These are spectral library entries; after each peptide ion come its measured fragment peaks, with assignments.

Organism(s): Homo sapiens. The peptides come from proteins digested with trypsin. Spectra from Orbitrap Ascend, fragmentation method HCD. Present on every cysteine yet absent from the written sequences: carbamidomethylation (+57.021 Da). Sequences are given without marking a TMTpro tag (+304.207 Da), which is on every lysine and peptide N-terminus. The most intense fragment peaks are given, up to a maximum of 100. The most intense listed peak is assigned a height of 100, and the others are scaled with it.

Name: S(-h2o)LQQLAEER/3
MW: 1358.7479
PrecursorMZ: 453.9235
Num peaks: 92
138.091 3
154.061 1
155.118 5
157.133 2 int(LA-CO)
158.092 7 y1-NH3+
165.627 1
167.081 1
173.092 3 int(AE-CO)
175.119 28 y1+
185.128 2 int(LA)
195.076 2
196.144 2
197.128 4
201.087 5 int(AE)
202.135 2
209.128 1
212.103 1
212.138 2
214.155 2
216.169 16
223.071 1
224.139 2
226.119 2
227.102 1
229.664 4
230.166 100
239.114 2
240.098 9
241.082 1 int(EE-H2O)
244.163 3
248.194 7
250.200 2
251.203 2
252.097 1
252.677 9
253.121 6
257.124 1 int(QQ)
259.092 1 int(EE)
269.124 5
278.160 2
286.151 2 y2-H2O+
287.135 6 y2-NH3+
294.196 1
304.161 36 y2+
304.229 1
305.214 6 intact tag
308.160 4
308.193 11
316.706 1
320.211 2
322.241 5
329.217 1
330.129 1 int(AEE)
336.155 2
362.236 1
363.709 2
364.190 4 y6-H2O++
372.222 2
374.235 1 b1+
380.156 1
391.262 4
398.167 3
402.210 2
415.193 3 y3-H2O+
416.177 2 y3-NH3+
433.204 14 y3+
445.251 1
459.325 23 a2+
469.204 2
486.230 2 y4-H2O+
486.316 3
487.215 3 y4-NH3+
487.320 68 b2+
504.241 63 y4+
504.346 16
587.384 4 a3+
600.299 2 y5-NH3+
614.375 2
615.379 34 b3+
617.325 42 y5+
632.405 2
676.305 2
698.416 2
710.346 1
715.443 3 a4+
726.411 6 b4-NH3+
727.371 6 y6-H2O+
728.357 15 y6-NH3+
743.437 16 b4+
745.383 26 y6+
839.389 15
856.415 5 y7-NH3+
Posterior probability: 90%